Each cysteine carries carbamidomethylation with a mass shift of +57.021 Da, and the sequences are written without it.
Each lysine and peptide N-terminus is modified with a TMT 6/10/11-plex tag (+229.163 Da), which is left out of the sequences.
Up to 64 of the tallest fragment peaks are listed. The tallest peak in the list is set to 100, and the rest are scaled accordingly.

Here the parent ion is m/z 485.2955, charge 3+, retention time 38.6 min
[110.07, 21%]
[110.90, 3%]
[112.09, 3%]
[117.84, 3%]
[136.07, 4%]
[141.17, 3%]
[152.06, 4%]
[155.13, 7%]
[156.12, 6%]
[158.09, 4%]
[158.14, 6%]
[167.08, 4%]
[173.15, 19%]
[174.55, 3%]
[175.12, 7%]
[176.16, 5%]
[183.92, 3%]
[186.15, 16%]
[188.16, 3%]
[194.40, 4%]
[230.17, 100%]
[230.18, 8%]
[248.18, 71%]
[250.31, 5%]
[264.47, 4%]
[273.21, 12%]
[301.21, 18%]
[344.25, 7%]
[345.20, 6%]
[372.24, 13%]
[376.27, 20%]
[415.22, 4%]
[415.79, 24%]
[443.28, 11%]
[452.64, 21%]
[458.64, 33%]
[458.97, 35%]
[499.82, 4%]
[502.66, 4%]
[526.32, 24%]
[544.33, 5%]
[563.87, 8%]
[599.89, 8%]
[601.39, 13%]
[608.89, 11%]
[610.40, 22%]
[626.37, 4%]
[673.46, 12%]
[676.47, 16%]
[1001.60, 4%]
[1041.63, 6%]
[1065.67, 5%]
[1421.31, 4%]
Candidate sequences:
* AAAT[+79.9663]PKK | 95%
Precursor error: -1.9 ppm; Bond coverage: 5 of 6; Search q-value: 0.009; Protein match: Nucleolar and coiled-body phosphoprotein 1 (NOLC1, Q14978); Neutral mass: 1452.865 Da; Residues whose order the peaks leave open: P5-K6
Marked peaks: 376.27 = y1, 415.79 = y3(2+), 301.21 = b1, 372.24 = b2, 443.28 = b3, 526.32 = b4-98, 273.21 = a1, 344.25 = a2, 452.64 = p-98(3+), 230.17 = cleaved tag

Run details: Source organism: Homo sapiens. The peptides result from digestion with trypsin. The experiment used Q Exactive as its mass spectrometer.